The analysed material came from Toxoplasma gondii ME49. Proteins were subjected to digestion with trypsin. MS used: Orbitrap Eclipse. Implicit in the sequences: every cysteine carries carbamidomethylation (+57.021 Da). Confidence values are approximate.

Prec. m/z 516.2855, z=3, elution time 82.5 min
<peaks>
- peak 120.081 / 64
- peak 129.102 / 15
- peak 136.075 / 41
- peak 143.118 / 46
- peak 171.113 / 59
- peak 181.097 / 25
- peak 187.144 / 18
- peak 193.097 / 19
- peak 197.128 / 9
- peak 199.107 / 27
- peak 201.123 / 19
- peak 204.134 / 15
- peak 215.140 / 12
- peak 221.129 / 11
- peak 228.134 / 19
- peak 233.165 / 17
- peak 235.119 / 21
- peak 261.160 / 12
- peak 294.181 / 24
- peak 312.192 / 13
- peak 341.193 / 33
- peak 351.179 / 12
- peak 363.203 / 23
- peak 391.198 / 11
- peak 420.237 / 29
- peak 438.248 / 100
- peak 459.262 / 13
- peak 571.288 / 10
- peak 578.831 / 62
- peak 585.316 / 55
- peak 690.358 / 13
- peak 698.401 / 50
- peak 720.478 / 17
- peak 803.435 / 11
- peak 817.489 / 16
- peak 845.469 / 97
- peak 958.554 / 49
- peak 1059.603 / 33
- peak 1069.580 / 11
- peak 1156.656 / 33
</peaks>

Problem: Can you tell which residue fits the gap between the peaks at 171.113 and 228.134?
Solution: Between the peaks lies a gap of 57.021, matching glycine (G), for which the residue mass is 57.021.

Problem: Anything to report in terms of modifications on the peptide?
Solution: No modification to report.

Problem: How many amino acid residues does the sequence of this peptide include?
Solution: Number of residues: 14.

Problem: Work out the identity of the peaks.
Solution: y2 (204.13) | y3 (341.19) | y4 (438.25) | y5 (585.32) | y6 (698.40) | y7 (845.47) | y8 (958.55) | y9 (1059.60) | y10 (1156.66) | y10^2+ (578.83) | b2 (171.11) | b3 (228.13) | b4 (391.20) | y1-H2O (129.10) | y4-H2O (420.24) | b6-H2O (571.29) | a2 (143.12) | a4 (363.20) | int. PT-H2O (181.10) | int. TI-CO (187.14) | int. TI-H2O (197.13) | int. PT (199.11) | int. TI (215.14) | int. IF-CO (233.17) | int. PH (235.12) | int. IF (261.16) | int. PTI-H2O (294.18) | int. PTI (312.19) | int. PTIF (459.26) | F immonium (120.08) | Y immonium (136.08)

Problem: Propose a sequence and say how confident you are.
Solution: VAGYPTIFLFPHGK
Reliability: 99%

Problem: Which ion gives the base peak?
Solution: Assignment for m/z 438.248: y4, i.e. the last 4 residues (PHGK), charge 1+.

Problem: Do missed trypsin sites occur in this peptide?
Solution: The peptide contains none.